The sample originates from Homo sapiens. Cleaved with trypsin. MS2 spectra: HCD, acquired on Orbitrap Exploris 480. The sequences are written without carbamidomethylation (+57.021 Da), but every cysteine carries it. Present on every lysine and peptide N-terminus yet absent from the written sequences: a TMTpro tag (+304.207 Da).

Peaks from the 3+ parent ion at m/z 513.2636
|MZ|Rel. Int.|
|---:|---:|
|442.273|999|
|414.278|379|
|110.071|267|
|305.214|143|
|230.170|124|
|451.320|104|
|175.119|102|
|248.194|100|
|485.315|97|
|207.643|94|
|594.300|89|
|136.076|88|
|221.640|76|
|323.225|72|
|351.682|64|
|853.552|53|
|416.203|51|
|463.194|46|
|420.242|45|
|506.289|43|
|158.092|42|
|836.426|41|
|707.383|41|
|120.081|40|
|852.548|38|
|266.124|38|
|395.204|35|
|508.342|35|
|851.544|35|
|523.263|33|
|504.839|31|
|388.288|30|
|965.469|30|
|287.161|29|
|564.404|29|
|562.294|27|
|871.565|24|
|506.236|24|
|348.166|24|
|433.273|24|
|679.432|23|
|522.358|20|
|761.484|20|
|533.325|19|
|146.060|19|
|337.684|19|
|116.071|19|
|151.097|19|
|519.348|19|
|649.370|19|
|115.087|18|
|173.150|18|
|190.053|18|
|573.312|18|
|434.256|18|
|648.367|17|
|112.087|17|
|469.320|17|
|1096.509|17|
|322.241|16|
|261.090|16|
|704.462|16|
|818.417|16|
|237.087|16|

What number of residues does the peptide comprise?
It contains 10 residues.

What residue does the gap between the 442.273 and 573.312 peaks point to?
A difference of 131.039 is observed; it matches methionine (M), residue mass 131.040.

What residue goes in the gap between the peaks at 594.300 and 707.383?
Here the gap is 113.083, a match for leucine or isoleucine (L/I) with its residue mass of 113.084.

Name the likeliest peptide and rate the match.
HMEELAQGYR
ID confidence: very high
Next best: none close

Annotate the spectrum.
175.119 -> y1; 395.204 -> y3; 523.263 -> y4; 594.300 -> y5; 707.383 -> y6; 836.426 -> y7; 965.469 -> y8; 1096.509 -> y9; 442.273 -> b1; 221.640 -> b1++; 573.312 -> b2; 287.161 -> b2++; 351.682 -> b3++; 416.203 -> b4++; 158.092 -> y1-NH3; 506.236 -> y4-NH3; 818.417 -> y7-H2O; 414.278 -> a1; 261.090 -> int ME; 110.071 -> imm H; 112.087 -> imm R-NH3; 136.076 -> imm Y; 305.214 -> tag ion

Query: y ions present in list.
y1, y3, y4, y5, y6, y7, y8 and y9.

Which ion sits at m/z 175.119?
m/z 175.119 is identified as y1, representing the last residue (R), charge 1+.